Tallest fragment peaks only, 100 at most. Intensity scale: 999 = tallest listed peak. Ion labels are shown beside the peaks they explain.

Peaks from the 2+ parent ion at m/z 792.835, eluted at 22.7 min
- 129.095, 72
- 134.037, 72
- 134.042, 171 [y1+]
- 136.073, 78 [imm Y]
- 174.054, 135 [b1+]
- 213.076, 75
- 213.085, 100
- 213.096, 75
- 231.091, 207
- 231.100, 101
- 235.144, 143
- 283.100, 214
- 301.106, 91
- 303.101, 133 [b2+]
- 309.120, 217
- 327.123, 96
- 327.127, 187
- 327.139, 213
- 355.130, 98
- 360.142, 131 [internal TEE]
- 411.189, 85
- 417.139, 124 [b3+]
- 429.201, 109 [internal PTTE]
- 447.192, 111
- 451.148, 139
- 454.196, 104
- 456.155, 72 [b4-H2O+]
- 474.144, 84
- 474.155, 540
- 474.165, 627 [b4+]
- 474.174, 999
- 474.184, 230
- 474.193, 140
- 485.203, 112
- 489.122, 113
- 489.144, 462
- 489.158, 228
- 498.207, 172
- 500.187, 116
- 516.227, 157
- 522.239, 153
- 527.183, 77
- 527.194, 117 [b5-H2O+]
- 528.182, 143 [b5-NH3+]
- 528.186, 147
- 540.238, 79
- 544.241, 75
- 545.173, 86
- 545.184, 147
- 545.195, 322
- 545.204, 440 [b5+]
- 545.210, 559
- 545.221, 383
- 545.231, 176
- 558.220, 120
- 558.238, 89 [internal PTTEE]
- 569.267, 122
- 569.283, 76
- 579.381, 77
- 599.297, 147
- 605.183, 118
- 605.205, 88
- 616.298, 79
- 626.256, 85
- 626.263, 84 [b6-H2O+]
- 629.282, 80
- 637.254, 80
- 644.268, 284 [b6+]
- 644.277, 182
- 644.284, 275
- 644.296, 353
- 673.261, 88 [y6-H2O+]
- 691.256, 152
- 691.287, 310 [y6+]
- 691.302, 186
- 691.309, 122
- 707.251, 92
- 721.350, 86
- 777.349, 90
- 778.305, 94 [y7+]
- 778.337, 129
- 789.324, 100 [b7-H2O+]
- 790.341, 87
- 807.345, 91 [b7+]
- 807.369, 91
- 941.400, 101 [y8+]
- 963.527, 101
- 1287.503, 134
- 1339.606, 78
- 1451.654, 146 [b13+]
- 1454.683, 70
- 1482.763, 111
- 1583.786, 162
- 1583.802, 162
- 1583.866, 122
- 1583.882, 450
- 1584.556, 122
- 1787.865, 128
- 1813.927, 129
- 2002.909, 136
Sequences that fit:
  (ac)-MENGAVYSPTTEED, confident
PTMs: acetylation on the N-terminus
Monoisotopic mass: 1583.6297 Da
Share of listed intensity explained: 22%
From protein: CKLF-like MARVEL transmembrane domain-containing protein 6 (CMTM6, Q9NX76)
Residues: 1-14
Taxon: Homo sapiens
Precursor neutral mass: 1583.655 Da
Order not fixed by the main ion series: P9-E13

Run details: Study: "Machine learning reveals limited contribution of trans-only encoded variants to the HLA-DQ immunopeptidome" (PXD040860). This sample is of Homo sapiens origin. The sample: run type: fraction series; strain: IHW09075; material: HLA-homozygous B lymphoblastoid cells; medium: RPMI with 15% fetal bovine serum and sodium pyruvate; extract: HLA-DQ-bound peptides (SPVL3 antibody affinity eluate); fraction: RP-HPLC fraction 20. Peptides analyzed as is, no protease digest. The instrument in this experiment was TripleTOF 5600.